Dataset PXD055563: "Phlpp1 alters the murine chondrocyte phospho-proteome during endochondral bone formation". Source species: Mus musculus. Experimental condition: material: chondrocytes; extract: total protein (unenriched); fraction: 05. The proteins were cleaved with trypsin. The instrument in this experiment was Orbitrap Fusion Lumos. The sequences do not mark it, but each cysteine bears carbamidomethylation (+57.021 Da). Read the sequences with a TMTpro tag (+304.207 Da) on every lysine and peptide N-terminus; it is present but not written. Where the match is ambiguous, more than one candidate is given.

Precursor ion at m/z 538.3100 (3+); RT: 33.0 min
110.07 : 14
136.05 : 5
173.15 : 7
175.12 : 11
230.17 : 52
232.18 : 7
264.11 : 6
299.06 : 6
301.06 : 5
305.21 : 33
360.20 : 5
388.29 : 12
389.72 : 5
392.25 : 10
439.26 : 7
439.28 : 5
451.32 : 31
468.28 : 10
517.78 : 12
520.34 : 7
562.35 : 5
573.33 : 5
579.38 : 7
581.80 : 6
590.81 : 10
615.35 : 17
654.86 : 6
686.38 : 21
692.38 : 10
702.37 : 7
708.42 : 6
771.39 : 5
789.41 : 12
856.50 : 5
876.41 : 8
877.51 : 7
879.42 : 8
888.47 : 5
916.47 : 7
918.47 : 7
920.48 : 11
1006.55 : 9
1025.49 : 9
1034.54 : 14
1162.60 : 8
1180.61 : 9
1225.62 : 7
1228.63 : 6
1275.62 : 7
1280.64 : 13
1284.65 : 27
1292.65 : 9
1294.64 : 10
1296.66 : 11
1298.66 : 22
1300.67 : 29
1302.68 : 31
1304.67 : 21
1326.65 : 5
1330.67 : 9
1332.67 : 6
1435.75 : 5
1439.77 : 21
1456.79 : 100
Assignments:
ion	m/z
cleaved tag	305.21
b3++	360.20
y1	451.32
b6++	517.78
y2-NH3	562.35
b2-NH3	573.33
y2	579.38
b7++	581.80
b3-NH3	702.37
y3	708.42
b4-NH3	789.41
b5-NH3	888.47
a6	1006.55
b6	1034.54
b7	1162.60
Putative IDs: {"REESVEQK": "high, 99%"}
Chemical formula: C56[13C]14H119N15[15N]4O23
Bond coverage: 4 of 7
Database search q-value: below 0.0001
Protein match: Bromodomain PHD finger transcription factor (Bptf, A2A654)
Residues: 2708-2715
Organism: Mus musculus